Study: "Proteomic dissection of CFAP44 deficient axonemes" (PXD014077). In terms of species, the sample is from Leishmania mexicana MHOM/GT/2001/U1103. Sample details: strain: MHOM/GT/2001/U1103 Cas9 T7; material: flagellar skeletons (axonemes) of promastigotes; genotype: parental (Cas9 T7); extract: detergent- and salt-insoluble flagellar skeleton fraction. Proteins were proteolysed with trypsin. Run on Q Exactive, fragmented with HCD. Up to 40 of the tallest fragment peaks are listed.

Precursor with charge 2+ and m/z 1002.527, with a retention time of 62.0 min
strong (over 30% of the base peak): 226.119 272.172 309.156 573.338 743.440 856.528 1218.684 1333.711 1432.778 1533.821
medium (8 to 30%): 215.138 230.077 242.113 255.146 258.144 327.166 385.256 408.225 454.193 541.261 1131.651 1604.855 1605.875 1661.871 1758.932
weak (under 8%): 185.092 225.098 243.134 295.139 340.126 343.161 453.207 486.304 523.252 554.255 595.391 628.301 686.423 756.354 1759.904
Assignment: SASPGATVDSQFIGLSTLPR - 99%
Elemental formula: C87H142N24O30; Calculated mass: 2003.0324 Da; Matched intensity: 82%; Backbone bonds with an ion: 15 of 19; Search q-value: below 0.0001; Species: Leishmania mexicana; Observed mass: 2003.039 Da; Order not fixed by the main ion series: S1-S3, Q11-F12, P19-R20
Ions assigned:
  272.172 y2
  385.256 y3
  486.304 y4
  573.338 y5
  686.423 y6
  743.440 y7
  856.528 y8
  1131.651 y10
  1218.684 y11
  1333.711 y12
  1432.778 y13
  1533.821 y14
  1604.855 y15
  1661.871 y16
  1758.932 y17
  343.161 b4
  255.146 y2-NH3
  453.207 b6-H2O
  554.255 b7-H2O
  185.092 internal-SP
  215.138 internal-TL
  226.119 internal-PGA
  242.113 internal-SPG
  258.144 internal-GLS
  327.166 internal-PGAT
  541.261 internal-PGATVD